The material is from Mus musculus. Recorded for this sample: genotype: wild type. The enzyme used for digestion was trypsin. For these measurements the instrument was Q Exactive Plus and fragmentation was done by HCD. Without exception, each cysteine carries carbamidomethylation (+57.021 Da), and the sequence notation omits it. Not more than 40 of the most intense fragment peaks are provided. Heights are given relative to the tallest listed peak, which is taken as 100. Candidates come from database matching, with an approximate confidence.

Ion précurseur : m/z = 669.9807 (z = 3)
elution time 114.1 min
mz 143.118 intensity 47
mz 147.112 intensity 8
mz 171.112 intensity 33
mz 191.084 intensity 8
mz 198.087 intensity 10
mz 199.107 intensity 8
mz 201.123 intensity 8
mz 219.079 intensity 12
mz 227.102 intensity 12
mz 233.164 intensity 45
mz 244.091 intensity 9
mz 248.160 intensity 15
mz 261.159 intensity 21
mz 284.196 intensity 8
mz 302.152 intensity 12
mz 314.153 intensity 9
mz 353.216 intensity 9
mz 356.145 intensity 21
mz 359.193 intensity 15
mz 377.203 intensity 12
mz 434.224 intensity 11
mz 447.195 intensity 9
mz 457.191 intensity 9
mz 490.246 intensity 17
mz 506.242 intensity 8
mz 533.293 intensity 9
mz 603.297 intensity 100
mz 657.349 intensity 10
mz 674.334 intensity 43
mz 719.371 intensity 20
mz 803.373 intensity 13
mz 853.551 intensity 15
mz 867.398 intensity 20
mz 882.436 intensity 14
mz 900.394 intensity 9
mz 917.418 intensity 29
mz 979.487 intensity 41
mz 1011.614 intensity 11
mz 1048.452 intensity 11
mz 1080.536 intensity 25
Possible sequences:
* AVISMLN[+0.9840]ETMNEAPEETK	85%
* AVISMLNETMNEAPEETK picked at isotope +1	5%
Deamidation and a 13C precursor both add about 1 Da.
PTMs: deamidation on N7; Precursor mass error: +1.3 ppm; Intensity explained: 62%; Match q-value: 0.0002; From protein: Excitatory amino acid transporter 2 (Slc1a2, P43006); Taxon: Mus musculus; Neutral mass: 2006.920 Da; Order taken from the database: A1-V2, S4-T9
Marked peaks (top candidate): 143.12 a2, 147.11 y1, 171.11 b2, 191.08 int(SM-CO), 199.11 int(PE-CO), 201.12 int(IS), 219.08 int(SM), 227.10 int(PE), 244.09 int(NE), 248.16 y2, 284.20 b3, 302.15 y5++, 353.22 b4-H2O, 356.15 int(PEE), 359.19 y3-H2O, 377.20 y3, 457.19 int(PEET), 506.24 y4, 603.30 y5, 674.33 y6, 803.37 y7, 900.39 y8-NH3, 917.42 y8, 1048.45 y9